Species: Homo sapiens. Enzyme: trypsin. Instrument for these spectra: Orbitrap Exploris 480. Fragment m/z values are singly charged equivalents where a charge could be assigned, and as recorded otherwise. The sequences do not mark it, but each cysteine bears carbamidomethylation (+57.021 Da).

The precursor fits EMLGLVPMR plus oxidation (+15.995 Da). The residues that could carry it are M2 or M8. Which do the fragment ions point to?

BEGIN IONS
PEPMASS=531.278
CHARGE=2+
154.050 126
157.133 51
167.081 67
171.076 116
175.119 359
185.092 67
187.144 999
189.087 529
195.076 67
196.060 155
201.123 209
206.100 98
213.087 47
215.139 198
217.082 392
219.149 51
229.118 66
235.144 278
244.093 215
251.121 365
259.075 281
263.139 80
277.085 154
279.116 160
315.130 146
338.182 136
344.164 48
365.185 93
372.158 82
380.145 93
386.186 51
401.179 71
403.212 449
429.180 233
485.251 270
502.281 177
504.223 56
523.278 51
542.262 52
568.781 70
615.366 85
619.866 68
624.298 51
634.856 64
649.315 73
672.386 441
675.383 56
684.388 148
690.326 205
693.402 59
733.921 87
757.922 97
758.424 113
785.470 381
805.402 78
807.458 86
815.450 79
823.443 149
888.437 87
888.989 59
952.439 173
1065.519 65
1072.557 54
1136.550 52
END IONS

So it is M2: EM[Oxidation]LGLVPMR. The ion evidence from y3 at 403.212, y6 at 672.386 and y7 at 785.470 matches a modified M2 and not a modification on M8.

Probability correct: 99%
Marked peaks:
m/z 175.119: y1
m/z 213.087: b2-CH4SO
m/z 259.075: b2-H2O
m/z 277.085: b2
m/z 372.158: b3-H2O
m/z 386.186: y3-NH3
m/z 403.212: y3
m/z 429.180: b4-H2O
m/z 485.251: y4-NH3
m/z 502.281: y4
m/z 542.262: b5-H2O
m/z 615.366: y5
m/z 672.386: y6
m/z 785.470: y7
m/z 823.443: b8-CH4SO